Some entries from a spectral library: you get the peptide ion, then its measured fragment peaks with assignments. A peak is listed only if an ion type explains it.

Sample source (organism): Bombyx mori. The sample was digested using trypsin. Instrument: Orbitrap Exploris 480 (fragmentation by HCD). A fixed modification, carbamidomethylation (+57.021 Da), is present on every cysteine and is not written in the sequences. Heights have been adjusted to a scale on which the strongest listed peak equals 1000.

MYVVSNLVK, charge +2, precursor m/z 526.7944
MZ=129.10|INT=901 = y1-H2O
MZ=130.09|INT=494 = y1-NH3
MZ=136.08|INT=1000 = imm Y
MZ=147.11|INT=726 = y1
MZ=246.18|INT=49 = y2
MZ=267.12|INT=844 = a2
MZ=283.14|INT=110 = int(VSN-H2O)
MZ=295.11|INT=229 = b2
MZ=297.16|INT=85 = int(SNL-H2O)
MZ=301.15|INT=66 = int(VSN)
MZ=315.17|INT=98 = int(SNL)
MZ=362.21|INT=71 = int(YVV)
MZ=400.22|INT=75 = int(VVSN)
MZ=414.24|INT=187 = int(VSNL)
MZ=560.35|INT=164 = y5
MZ=659.41|INT=198 = y6
MZ=758.48|INT=192 = y7
MZ=921.54|INT=81 = y8
Match confidence: secure, 99%